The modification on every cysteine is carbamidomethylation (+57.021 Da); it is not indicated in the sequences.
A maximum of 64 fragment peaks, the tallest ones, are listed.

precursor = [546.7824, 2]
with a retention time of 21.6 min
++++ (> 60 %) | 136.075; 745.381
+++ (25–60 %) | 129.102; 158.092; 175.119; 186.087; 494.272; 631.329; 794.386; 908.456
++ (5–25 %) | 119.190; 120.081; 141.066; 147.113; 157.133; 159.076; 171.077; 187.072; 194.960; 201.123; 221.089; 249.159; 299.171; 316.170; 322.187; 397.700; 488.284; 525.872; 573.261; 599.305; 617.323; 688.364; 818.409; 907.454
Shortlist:
#1 NAIYHATFR - 0.99
Modifications: none
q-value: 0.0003
Precursor neutral mass: 1091.550 Da
Order taken from the database: N1-A2, A6-T7
Labelled peaks:
120.081,F immonium
136.075,Y immonium
158.092,a2
175.119,y1
186.087,b2
299.171,b3
316.170,y5^2
322.187,y2
397.700,y6^2
494.272,y4
631.329,y5
794.386,y6

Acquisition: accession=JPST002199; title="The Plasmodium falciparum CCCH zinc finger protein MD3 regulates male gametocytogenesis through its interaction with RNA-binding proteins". BioID proximity labelling in gametocytes, streptavidin enrichment of biotinylated proteins, then LC-MS/MS proteomics. Recorded for this sample: organism: Plasmodium falciparum. Proteolysis was carried out with trypsin. Fragmentation type: HCD.